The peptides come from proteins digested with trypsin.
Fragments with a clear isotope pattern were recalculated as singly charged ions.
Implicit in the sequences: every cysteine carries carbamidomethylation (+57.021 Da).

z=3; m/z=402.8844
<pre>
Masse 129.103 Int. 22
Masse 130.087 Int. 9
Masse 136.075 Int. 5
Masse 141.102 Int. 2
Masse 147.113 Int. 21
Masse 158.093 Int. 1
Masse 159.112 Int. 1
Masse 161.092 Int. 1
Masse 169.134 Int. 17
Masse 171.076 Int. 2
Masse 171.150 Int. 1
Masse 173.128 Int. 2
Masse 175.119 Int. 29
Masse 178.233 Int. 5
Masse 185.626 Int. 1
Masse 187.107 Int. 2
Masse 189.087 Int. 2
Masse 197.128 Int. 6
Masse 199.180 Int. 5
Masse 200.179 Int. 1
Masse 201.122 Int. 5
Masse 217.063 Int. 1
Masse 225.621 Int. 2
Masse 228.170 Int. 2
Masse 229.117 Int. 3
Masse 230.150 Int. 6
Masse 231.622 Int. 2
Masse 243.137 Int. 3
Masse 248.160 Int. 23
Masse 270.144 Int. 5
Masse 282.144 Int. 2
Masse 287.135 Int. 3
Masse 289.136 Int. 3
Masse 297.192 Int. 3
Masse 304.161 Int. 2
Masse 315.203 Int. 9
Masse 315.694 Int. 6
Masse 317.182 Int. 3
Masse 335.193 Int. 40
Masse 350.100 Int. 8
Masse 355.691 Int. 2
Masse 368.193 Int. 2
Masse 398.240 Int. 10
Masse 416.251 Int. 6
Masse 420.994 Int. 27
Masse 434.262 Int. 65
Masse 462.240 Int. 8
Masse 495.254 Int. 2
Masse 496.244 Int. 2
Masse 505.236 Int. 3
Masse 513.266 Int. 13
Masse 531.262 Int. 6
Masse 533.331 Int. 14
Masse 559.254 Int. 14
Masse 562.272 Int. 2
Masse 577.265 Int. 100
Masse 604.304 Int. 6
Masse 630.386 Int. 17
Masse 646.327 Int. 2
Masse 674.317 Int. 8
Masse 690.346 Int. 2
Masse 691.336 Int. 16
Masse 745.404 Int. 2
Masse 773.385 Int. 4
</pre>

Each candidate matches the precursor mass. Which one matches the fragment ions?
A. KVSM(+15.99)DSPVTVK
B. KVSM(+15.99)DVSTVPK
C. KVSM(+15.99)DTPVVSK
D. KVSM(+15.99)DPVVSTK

D fits best.

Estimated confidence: 99%
Labelled peaks:
147.113 → y1
248.160 → y2
335.193 → y3
434.262 → y4
533.331 → y5
630.386 → y6
315.694 → y6^2
745.404 → y7
228.170 → b2
315.203 → b3
462.240 → b4
231.622 → b4^2
577.265 → b5
289.136 → b5^2
674.317 → b6
773.385 → b7
129.103 → y1-H2O
130.087 → y1-NH3
230.150 → y2-H2O
317.182 → y3-H2O
416.251 → y4-H2O
531.262 → y10-NH3^2
297.192 → b3-H2O
398.240 → b4-CH4SO
513.266 → b5-CH4SO
559.254 → b5-H2O
200.179 → a2
646.327 → a6
159.112 → int VS-CO
161.092 → int ST-CO
169.134 → int PV-CO
171.076 → int ST-H2O
187.107 → int VS
189.087 → int ST
197.128 → int PV
350.100 → int SM(+15.99)D